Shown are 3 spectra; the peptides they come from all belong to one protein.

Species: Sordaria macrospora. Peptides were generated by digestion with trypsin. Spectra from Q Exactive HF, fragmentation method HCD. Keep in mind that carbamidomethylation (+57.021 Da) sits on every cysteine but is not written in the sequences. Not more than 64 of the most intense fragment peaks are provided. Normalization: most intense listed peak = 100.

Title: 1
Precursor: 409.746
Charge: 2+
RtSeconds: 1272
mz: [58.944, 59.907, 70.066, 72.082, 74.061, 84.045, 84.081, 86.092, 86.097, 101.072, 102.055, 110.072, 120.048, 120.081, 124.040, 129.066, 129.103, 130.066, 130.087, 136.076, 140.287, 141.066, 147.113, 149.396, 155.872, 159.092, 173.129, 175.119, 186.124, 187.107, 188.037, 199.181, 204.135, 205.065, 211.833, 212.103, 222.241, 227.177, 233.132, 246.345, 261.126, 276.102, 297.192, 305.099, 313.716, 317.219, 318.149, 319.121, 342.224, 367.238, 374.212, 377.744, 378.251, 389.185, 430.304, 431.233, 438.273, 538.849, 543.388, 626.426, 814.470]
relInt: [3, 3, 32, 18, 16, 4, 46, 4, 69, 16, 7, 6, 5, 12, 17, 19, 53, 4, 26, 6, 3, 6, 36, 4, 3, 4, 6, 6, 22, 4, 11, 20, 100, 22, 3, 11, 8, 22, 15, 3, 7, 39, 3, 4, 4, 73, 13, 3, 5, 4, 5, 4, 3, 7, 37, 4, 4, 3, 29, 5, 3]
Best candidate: AGM[+15.9949]IILGK
Match confidence: 99%
Marked peaks: 84.081 Imm-K-NH3; 86.097 Imm-L/I; 101.072 a2; 129.066 b2; 129.103 y1-H2O; 130.087 y1-NH3; 147.113 y1; 186.124 y2-H2O; 187.107 y2-NH3; 199.181 int(II-CO); 204.135 y2; 205.065 int(GM[+15.9949]); 212.103 b3-CH4SO; 227.177 int(II); 233.132 int(M[+15.9949]I-CO); 261.126 int(M[+15.9949]I); 276.102 b3; 317.219 y3; 318.149 int(GM[+15.9949]I); 374.212 int(M[+15.9949]II); 377.744 precursor-CH4SO++; 389.185 b4; 430.304 y4; 431.233 int(GM[+15.9949]II); 438.273 b5-CH4SO; 543.388 y5; 626.426 y6-CH4SO

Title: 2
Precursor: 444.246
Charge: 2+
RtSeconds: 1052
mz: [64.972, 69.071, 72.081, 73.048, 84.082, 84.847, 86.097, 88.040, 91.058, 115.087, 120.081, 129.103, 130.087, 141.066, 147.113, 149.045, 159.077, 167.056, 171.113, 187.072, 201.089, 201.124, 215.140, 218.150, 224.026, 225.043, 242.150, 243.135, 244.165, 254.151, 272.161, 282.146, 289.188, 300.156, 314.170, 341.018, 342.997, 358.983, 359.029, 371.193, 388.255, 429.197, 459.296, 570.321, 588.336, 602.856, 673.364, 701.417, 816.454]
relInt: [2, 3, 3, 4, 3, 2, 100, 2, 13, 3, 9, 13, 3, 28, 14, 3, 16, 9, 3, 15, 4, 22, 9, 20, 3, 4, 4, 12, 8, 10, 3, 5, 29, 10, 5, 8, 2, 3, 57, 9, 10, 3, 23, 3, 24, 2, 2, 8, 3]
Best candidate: ADIEAVAAK
Match confidence: 99%
Marked peaks: 72.081 Imm-V; 84.082 Imm-K-NH3; 86.097 Imm-L/I; 88.040 Imm-D; 129.103 y1-H2O; 130.087 y1-NH3; 147.113 y1; 159.077 a2; 171.113 int(AV); 187.072 b2; 201.089 int(EA); 201.124 y2-NH3; 215.140 int(IE-CO); 218.150 y2; 242.150 int(AVA); 243.135 int(IE); 272.161 a3; 282.146 b3-H2O; 289.188 y3; 300.156 b3; 314.170 int(IEA); 371.193 int(EAVA); 388.255 y4; 429.197 b4; 459.296 y5; 570.321 y6-H2O; 588.336 y6; 701.417 y7; 816.454 y8

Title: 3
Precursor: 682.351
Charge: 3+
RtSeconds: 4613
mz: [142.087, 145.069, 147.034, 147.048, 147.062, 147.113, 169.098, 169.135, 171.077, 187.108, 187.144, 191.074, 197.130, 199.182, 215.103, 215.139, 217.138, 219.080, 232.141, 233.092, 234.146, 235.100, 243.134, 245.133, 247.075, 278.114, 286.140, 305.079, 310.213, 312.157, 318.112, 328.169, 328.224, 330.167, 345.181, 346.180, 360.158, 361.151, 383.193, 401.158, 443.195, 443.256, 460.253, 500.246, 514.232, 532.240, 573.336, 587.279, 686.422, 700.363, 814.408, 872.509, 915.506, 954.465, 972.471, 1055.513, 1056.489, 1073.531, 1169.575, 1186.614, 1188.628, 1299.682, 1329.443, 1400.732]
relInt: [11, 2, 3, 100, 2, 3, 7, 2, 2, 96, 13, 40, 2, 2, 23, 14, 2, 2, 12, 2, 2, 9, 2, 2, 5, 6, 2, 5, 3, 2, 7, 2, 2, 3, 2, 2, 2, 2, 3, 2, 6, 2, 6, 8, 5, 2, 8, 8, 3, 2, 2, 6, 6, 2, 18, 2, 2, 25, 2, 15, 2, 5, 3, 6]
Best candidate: DVADMLTLLTGTNLSHESK
Match confidence: 99%
Marked peaks: 147.113 y1; 187.108 a2; 187.144 int(LT-CO); 197.130 int(LT-H2O); 215.103 b2; 215.139 int(LT); 217.138 int(ML-CO); 219.080 int(DM-CO); 234.146 y2; 245.133 int(ML); 247.075 int(DM); 286.140 b3; 310.213 int(LTL-H2O); 318.112 int(ADM); 328.169 int(MLT-H2O); 328.224 int(LTL); 345.181 y3-H2O; 346.180 int(MLT); 360.158 int(DML); 500.246 y4; 587.279 y5; 700.363 y6; 814.408 y7; 954.465 y9-H2O; 972.471 y9; 1055.513 y10-H2O; 1056.489 y10-NH3; 1073.531 y10; 1169.575 y11-NH3; 1186.614 y11; 1299.682 y12; 1400.732 y13

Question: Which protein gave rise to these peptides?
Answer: Amidase domain-containing protein (SMACR_07005, A0A8S8ZT19).

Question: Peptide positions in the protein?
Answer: AGMIILGK (202-209), DVADMLTLLTGTNLSHESK (326-344), ADIEAVAAK (379-387).

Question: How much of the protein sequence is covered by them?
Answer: 6% coverage, from 36 of 582 residues.